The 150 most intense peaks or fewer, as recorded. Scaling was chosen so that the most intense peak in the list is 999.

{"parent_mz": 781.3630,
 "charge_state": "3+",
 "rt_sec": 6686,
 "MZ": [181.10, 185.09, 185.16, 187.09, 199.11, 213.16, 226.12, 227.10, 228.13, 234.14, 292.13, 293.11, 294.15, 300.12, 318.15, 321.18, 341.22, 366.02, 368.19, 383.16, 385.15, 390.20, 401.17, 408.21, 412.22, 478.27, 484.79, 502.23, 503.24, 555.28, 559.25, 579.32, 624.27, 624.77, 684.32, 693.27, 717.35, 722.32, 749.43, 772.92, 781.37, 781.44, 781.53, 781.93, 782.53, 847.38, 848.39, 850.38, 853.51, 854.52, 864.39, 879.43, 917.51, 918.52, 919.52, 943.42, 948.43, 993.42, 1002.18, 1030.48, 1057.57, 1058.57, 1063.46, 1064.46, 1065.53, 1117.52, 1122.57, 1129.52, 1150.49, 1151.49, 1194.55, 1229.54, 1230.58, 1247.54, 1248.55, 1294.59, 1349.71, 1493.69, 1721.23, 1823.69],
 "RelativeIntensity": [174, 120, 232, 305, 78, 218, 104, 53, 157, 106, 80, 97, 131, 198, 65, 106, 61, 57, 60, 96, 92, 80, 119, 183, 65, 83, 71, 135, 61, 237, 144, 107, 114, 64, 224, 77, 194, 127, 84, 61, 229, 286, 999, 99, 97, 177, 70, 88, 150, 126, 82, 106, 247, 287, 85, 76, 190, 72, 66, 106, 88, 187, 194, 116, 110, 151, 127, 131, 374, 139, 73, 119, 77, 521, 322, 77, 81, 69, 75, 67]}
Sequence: M(+15.99)PSAVGYQPTLSTEM(+15.99)GELQDR, good
Mods: oxidation on M1 and oxidation on M15
Precursor mass error: +4.5 ppm
Matched intensity: 14%
Bond coverage: 8 of 20
Protein: ATP synthase subunit beta 2 (atpD2, Q8KAC9)
Interpreted peaks: y6+ at 717.35 | b2-CH4SO+ at 181.10 | y10-CH4SO+ at 1117.52 | b6+ at 559.25 | b5+ at 502.23 | b7+ at 722.32 | b10-H2O+ at 1030.48 | b4-H2O+ at 385.15 | b8+ at 850.38 | y7+ at 864.39 | b12-H2O+ at 1230.58 | y11+ at 1294.59 | y8+ at 993.42 | b5+ isotope at 503.24
Likely co-fragmented peptide: IVAGVGM(+15.99)PQLTAIM(+15.99)K [z=2] - b2+ at 213.16 | y2+ at 294.15 | b4+ at 341.22 | y4+ at 478.27 | y5+ at 579.32 | y8+ at 917.51

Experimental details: The sample was prepared from Chlorobaculum tepidum TLS. Experimental condition: material: whole cell lysate; time: 40 hours post incubation. Enzyme: trypsin. Precursor fragmentation: HCD.